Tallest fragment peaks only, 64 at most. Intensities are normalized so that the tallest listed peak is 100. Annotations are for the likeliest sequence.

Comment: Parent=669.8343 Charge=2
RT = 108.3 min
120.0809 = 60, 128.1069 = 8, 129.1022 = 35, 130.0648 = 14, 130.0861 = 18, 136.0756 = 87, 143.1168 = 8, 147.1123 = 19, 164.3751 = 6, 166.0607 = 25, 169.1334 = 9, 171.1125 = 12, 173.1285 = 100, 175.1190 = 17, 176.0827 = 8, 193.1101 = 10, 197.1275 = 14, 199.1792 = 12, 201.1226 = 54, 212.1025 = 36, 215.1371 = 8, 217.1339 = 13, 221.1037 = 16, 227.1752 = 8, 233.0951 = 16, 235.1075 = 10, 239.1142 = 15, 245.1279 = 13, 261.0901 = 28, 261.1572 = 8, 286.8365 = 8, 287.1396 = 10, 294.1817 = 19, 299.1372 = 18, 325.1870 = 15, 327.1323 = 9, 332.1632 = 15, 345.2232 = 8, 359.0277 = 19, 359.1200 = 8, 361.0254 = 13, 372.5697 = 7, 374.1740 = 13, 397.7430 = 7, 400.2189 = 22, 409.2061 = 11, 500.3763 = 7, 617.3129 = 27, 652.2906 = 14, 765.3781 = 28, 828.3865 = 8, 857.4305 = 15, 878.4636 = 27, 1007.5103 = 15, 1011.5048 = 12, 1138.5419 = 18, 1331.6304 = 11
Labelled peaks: y1 = 147.1123 | y2 = 294.1817 | y3 = 409.2061 | y5 = 652.2906 | y6 = 765.3781 | y7 = 878.4636 | y8 = 1007.5103 | y9 = 1138.5419 | b2 = 201.1226 | b3 = 332.1632 | y1-H2O = 129.1022 | y1-NH3 = 130.0861 | y10-H2O++ = 617.3129 | a2 = 173.1285 | int(NED) = 359.1200 | int(IME) = 374.1740 | immonium F = 120.0809
Interpretation: SIMEIINEDFK
P(correct): 99%
Mods: none
Chemical formula: C59H95N13O20S
Calculated mass: 1337.6537 Da
Error: +0.3 ppm
Backbone bonds with an ion: 8 of 10
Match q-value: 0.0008

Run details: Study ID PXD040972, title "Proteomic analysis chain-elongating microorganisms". Proteolytic enzyme: trypsin. Instrument used: Q Exactive. Fragmentation used: HCD.